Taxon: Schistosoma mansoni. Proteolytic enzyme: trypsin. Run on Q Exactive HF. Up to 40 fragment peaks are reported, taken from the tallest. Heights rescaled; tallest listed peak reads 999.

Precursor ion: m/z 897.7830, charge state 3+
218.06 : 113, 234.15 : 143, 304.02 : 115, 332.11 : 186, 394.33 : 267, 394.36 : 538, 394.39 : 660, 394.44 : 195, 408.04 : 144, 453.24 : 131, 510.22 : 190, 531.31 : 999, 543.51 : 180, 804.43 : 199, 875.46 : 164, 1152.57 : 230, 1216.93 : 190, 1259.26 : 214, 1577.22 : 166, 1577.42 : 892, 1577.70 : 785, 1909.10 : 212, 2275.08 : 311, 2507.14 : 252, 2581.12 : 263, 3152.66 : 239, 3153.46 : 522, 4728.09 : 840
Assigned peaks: 234.15 (y2), 531.31 (y5), 804.43 (y7), 875.46 (y8), 332.11 (b3)
Possible sequences:
1. DDTITLIC[Carbamidomethyl]GPPPFIEFAC[Carbamidomethyl]LPSLSK, probability 0.60
2. anything else, probability 0.40
Observed mass: 2690.327 Da